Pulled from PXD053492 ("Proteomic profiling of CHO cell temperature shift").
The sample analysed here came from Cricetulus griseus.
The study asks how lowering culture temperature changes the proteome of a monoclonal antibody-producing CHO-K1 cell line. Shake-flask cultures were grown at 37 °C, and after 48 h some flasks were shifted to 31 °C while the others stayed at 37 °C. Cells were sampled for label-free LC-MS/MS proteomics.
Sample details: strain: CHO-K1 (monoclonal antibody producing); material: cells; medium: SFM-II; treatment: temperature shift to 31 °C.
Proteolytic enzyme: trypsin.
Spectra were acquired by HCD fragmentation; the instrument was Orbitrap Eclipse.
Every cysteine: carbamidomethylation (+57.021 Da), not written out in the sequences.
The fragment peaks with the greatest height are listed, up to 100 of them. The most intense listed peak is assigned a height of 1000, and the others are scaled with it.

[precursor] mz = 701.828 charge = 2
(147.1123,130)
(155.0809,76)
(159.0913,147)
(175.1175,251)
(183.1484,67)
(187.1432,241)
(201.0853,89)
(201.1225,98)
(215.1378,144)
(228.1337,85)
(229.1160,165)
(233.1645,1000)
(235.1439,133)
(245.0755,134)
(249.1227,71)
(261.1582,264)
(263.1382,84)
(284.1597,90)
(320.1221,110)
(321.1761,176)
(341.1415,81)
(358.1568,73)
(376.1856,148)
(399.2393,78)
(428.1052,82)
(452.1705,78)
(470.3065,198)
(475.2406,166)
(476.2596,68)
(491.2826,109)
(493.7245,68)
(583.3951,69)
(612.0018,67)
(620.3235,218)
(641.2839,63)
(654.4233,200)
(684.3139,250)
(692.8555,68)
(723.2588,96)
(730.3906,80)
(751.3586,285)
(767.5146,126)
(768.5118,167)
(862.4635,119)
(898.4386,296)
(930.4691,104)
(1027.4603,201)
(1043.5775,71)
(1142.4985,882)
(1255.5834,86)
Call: FLDEFMEAVSSK (99%)
Monoisotopic mass: 1401.6486 Da | Cleavages seen: 9 of 11 | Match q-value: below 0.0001 | Neutral mass: 1401.641 Da
Peak labels: y1 = 147.1123; int. EA = 201.0853; int. LD-CO = 201.1225; int. LD = 229.1160; a2 = 233.1645; int. DE = 245.0755; b2 = 261.1582; y3 = 321.1761; int. LDE = 358.1568; b3 = 376.1856; y5 = 491.2826; y6 = 620.3235; y7 = 751.3586; y8 = 898.4386; y10 = 1142.4985; y11 = 1255.5834
Likely interfering peptide: VYEELLAIPVVR [z=2] - y1 = 175.1175; b2 = 263.1382; y4 = 470.3065; y5 = 583.3951; y6 = 654.4233; y7 = 767.5146